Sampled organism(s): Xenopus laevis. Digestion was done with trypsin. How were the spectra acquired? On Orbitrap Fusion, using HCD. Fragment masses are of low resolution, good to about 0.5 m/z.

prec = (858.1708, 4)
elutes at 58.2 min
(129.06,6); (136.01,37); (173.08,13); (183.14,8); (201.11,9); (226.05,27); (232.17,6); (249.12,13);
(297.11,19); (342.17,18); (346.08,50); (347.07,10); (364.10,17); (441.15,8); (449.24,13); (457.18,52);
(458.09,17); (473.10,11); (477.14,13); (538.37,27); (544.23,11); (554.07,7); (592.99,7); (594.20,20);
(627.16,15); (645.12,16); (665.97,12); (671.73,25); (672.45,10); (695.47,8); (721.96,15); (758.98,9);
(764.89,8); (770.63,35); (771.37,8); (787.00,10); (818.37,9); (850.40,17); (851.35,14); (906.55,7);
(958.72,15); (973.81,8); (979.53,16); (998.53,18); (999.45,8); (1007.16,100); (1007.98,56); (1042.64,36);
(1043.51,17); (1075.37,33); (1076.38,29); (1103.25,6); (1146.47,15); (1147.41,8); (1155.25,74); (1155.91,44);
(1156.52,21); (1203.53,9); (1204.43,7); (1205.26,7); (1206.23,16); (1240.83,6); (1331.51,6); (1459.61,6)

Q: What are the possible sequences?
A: VTYIPDEMATPQAPSQQLQQQPQQQHPQGR
Posterior probability: 0.99

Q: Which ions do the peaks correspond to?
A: {"y17²⁺": 1007.16, "y20²⁺": 1155.25, "y4": 457.18, "b3-H2O": 346.08, "imm(Y)": 136.01, "y18²⁺": 1042.64, "y20³⁺": 770.63, "y9": 1075.37, "y9²⁺": 538.37, "y17³⁺": 671.73, "y5": 594.20, "y3-H2O": 342.17, "y4 13C": 458.09, "y7": 850.40, "b3": 364.10, "y20-NH3²⁺ or y20-H2O²⁺": 1146.47, "y16²⁺": 958.72, "b4": 477.14, "a4": 449.24, "a2": 173.08, "y13²⁺": 787.00, "b7": 818.37, "b2": 201.11, "y10": 1203.53, "y18³⁺": 695.47, "b2-H2O": 183.14, "y10 13C": 1204.43, "y12": 1459.61, "y11": 1331.51, "y2": 232.17}

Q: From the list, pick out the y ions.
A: y2, y4, y5, y7, y9, y10, y11, y12, y13, y16, y17, y18 and y20.

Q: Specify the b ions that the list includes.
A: b2, b3, b4 and b7.